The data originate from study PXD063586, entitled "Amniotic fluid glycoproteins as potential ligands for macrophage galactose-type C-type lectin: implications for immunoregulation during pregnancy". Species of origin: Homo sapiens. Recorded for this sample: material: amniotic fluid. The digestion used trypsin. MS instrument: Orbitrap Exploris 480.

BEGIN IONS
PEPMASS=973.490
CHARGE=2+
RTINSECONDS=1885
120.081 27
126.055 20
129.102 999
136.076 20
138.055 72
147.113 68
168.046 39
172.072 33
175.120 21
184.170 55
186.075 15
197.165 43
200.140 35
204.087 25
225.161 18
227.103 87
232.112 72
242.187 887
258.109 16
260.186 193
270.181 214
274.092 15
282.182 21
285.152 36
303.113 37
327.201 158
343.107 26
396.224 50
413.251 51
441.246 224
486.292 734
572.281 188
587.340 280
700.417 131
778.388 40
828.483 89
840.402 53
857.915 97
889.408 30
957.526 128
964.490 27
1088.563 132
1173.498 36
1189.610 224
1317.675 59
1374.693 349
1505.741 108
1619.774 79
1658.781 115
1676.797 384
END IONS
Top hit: [+57.0215]-VIGNMGQTMEQLTPELK
Reliability: weak, 50%
Next best: another sequence or form - weak, 50%
Precursor neutral mass: 1944.965 Da
What each peak is: 129.102 a1, 242.187 a2, 486.292 y4, 1676.797 y15, 1374.693 y12, 587.340 y5, 441.246 b4, 1189.610 y10, 270.181 b2, 572.281 b5, 327.201 b3, 1088.563 y9, 700.417 y6, 957.526 y8, 1658.781 y15-H2O, 1505.741 y13, 828.483 y7, 227.103 int PE, 1619.774 y14, 147.113 y1, 1317.675 y11, 840.402 b8-H2O, 413.251 a4, 303.113 int GNM, 172.072 int GN, 964.490 precursor-H2O^2+, 258.109 int EQ